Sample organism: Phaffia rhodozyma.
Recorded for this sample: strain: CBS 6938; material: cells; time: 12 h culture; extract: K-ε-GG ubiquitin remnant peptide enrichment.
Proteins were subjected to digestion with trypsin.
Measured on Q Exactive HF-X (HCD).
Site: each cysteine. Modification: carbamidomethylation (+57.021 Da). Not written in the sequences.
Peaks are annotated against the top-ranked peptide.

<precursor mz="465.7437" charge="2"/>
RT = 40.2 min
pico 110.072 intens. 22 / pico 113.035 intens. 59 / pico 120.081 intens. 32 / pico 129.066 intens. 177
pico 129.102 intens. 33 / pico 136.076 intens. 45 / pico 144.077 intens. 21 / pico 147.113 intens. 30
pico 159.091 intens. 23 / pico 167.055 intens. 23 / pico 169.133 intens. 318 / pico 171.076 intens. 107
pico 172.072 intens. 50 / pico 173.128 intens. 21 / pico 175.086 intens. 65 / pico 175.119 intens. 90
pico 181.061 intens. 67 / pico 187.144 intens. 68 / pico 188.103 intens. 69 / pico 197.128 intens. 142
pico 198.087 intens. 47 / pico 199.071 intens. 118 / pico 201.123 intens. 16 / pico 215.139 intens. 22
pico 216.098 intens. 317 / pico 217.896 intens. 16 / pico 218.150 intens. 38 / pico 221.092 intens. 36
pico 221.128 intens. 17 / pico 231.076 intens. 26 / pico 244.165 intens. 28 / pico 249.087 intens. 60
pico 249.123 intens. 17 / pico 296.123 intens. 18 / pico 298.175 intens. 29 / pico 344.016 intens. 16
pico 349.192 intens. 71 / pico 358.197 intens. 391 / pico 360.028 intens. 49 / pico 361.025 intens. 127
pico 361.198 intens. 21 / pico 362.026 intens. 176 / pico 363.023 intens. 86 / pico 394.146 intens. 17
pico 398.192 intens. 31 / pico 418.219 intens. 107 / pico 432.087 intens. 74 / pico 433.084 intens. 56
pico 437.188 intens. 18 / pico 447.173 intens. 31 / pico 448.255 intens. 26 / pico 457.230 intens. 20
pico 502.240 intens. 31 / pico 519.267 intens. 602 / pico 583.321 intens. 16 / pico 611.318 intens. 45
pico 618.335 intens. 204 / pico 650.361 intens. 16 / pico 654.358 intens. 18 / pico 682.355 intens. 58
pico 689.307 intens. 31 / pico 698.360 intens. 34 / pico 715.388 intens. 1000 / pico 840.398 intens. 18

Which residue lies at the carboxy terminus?
R, that is, arginine.

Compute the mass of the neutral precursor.
929.473 Da, which is the difference m/z − 1.00728 multiplied by 2.

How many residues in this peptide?
The peptide is 8 residues long.

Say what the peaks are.
m/z 175.119: y1 +R
m/z 361.198: y2 +W
m/z 418.219: y3 +G
m/z 519.267: y4 +T
m/z 618.335: y5 +V
m/z 715.388: y6 +P
m/z 358.197: y6^2
m/z 216.098: b2 +TN
m/z 502.240: y4-NH3
m/z 698.360: y6-NH3
m/z 349.192: y6-H2O^2
m/z 198.087: b2-H2O
m/z 199.071: b2-NH3
m/z 296.123: b3-NH3
m/z 188.103: a2
m/z 457.230: precursor-NH3^2
m/z 169.133: internal-PV-CO
m/z 173.128: internal-VT-CO
m/z 197.128: internal-PV
m/z 201.123: internal-VT
m/z 298.175: internal-PVT
m/z 159.091: imm. W

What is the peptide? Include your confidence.
1) TNPVTGWR (near certain)

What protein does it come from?
Taurine catabolism dioxygenase TauD/TfdA (A0A0F7SLC4), residues 233 to 240.